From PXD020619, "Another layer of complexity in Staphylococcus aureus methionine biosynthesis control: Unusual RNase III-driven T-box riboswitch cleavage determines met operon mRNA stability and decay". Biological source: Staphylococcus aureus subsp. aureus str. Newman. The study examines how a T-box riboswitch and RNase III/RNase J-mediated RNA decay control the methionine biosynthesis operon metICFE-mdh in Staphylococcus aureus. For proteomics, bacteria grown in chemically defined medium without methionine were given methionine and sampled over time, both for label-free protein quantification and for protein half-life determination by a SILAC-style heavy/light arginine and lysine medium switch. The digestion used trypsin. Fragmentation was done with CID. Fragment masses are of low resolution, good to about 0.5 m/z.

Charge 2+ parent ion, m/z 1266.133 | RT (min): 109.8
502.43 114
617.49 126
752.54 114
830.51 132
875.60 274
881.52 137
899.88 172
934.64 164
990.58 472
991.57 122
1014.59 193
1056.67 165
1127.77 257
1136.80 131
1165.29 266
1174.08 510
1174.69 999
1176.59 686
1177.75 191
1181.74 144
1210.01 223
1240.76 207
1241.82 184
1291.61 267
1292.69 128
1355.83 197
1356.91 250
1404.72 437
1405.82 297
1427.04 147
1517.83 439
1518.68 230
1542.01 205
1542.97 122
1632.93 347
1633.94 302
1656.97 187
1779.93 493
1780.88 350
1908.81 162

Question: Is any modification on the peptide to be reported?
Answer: No modifications to list.

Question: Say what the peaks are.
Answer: 502.43 [y4]; 617.49 [y5 +D]; 875.60 [y7 +EE]; 990.58 [y8 +D]; 1176.59 [y10 +AD]; 1291.61 [y11 +D]; 1404.72 [y12 +L]; 1517.83 [y13 +I]; 1632.93 [y14 +D]; 1779.93 [y15 +F]; 1174.08 [y20(2+)]; 1210.01 [y21(2+) +A]; 752.54 [b7]; 1014.59 [b9 +FD]; 1127.77 [b10 +I]; 1240.76 [b11 +L]; 1355.83 [b12 +D]; 1427.04 [b13 +A]; 1542.01 [b14 +D]; 1656.97 [b15 +D]; 1136.80 [b20(2+)]; 1165.29 [y20-H2O(2+)]; 881.52 [y15-H2O(2+) or b8-H2O]; 991.57 [y8 isotope]; 1177.75 [y10 isotope]; 1241.82 [b11 isotope]; 1292.69 [y11 isotope]; 1405.82 [y12 isotope]; 1518.68 [y13 isotope]; 1542.97 [b14 isotope]; 1633.94 [y14 isotope]; 1780.88 [y15 isotope]

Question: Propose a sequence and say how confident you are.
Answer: IAPTIQKFDILDADDEEDQNLK
Est. probability: 0.99